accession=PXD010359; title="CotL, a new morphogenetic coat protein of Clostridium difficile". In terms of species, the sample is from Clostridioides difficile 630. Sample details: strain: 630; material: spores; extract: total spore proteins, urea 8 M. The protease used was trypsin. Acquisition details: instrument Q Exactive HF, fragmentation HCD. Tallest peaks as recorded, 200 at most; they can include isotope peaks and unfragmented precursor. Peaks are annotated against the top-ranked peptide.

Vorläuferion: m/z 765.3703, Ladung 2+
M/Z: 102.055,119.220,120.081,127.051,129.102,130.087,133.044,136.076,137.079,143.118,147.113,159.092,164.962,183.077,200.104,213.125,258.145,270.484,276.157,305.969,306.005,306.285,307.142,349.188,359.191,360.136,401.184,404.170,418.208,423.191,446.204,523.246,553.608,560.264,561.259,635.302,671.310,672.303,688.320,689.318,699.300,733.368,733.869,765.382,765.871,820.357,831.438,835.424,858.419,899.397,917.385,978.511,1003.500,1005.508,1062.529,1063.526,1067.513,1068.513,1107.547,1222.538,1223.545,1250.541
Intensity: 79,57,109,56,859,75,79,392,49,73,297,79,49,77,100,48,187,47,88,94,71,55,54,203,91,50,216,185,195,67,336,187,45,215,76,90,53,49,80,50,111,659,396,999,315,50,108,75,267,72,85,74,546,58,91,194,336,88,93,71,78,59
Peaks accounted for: 102.055: immonium E, 120.081: immonium F, 129.102: y1-H2O, 130.087: y1-NH3, 136.076: immonium Y, 137.079: immonium Y M+1, 147.113: y1, 258.145: y2-H2O, 276.157: y2, 349.188: b3, 359.191: y3-CH4SO, 423.191: y3, 446.204: b4-NH3, 635.302: y5-CH4SO, 699.300: y5, 733.368: prec-CH4SO²⁺, 733.869: prec-CH4SO²⁺ M+1, 831.438: b8, 835.424: y7-CH4SO, 978.511: b9, 1067.513: y9, 1068.513: y9 M+1, 1107.547: b10
Sequence: KGYNPATVFEM[Oxidation]EK
Assignment confidence: 99%
Also possible: none
Molecular formula: C68H104N16O22S | Calculated monoisotopic mass: 1528.7232 Da | Share of listed intensity explained: 48% | Bonds covered: 7 of 12 | Source protein: 4Fe-4S ferredoxin, iron-sulfur binding domain protein, delta subunit (CD630_01150, Q18CK1) | Protein positions: 38-50 | Organism: Clostridioides difficile | Measured neutral mass: 1528.726 Da